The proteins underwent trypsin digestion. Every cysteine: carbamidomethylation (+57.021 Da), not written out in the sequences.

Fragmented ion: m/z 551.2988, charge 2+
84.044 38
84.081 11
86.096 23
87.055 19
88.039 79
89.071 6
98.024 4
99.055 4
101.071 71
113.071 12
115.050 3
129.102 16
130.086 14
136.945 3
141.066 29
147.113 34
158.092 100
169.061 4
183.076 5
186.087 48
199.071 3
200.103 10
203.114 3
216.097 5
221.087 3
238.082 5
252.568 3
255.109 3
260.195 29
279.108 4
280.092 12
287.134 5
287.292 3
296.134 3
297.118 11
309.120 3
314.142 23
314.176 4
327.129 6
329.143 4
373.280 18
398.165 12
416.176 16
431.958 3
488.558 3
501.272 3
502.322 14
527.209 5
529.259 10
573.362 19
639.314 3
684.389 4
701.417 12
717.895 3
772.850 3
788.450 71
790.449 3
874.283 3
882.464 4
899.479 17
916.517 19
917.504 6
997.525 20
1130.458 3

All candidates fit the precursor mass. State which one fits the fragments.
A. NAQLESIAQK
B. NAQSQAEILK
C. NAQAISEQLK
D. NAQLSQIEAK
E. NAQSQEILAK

Which one? B, NAQSQAEILK. How many b and y ions match? 5 for A, 10 for B, 6 for C, 5 for D and 7 for E.

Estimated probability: 0.99
Peak labels: imm(E-H2O) = 84.044 | imm(K-NH3) = 84.081 | imm(L/I) = 86.096 | a(1) = 87.055 | imm(Q) = 101.071 | y(1)-H2O = 129.102 | y(1)-NH3 = 130.086 | y(1) = 147.113 | a(2) = 158.092 | b(2)-NH3 = 169.061 | b(2) = 186.087 | AQ internal = 200.103 | QS internal = 216.097 | y(2) = 260.195 | AQS internal = 287.134 | b(3)-H2O = 296.134 | b(3)-NH3 = 297.118 | b(3) = 314.142 | QAE internal = 329.143 | y(3) = 373.280 | SQAE internal = 416.176 | y(4) = 502.322 | y(5) = 573.362 | y(6)-NH3 = 684.389 | y(6) = 701.417 | y(7) = 788.450 | y(8)-NH3 = 899.479 | y(8) = 916.517